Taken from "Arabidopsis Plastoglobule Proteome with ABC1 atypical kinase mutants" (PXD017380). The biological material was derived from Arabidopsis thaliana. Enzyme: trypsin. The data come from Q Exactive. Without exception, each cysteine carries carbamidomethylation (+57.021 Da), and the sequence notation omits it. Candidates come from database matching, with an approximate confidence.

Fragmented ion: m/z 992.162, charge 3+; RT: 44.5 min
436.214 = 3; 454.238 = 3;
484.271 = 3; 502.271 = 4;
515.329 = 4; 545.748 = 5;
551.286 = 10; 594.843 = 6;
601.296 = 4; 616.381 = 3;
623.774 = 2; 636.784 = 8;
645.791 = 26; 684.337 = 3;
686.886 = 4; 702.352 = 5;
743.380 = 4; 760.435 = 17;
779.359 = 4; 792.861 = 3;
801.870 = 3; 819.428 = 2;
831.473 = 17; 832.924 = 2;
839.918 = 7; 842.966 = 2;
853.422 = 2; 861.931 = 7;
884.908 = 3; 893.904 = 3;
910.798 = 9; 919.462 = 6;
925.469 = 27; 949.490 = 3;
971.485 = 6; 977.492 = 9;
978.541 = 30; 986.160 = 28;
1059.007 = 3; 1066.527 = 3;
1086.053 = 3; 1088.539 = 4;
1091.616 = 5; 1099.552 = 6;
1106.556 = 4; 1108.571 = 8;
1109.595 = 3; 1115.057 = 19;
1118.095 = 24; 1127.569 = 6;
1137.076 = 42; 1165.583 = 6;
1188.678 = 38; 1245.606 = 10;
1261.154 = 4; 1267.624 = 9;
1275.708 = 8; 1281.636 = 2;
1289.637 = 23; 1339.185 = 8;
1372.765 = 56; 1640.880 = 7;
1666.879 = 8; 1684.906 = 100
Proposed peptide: EAPVGFTPPQLDPNTPSPIFAGSTGGLLR and a calcium ion in place of two protons (+37.947 Da), position not fixed by the fragments
Match probability: 0.90
Precursor neutral mass: 2973.464 Da
Marked peaks:
1684.906,y17
1372.765,y14
1137.076,y22++
1188.678,y12
978.541,y10
986.160,precursor-H2O+++
925.469,y27+++
1289.637,y25++
760.435,y8
831.473,y9
1275.708,y13
1339.185,y26++
1666.879,y17-H2O
594.843,y12++
1091.616,y11
702.352,b7
515.329,y5
601.296,b6
686.886,y14++
502.271,int(PVGFT)
1088.539,y21++
684.337,b7-H2O
616.381,y6
454.238,b5
436.214,b5-H2O
842.966,y17++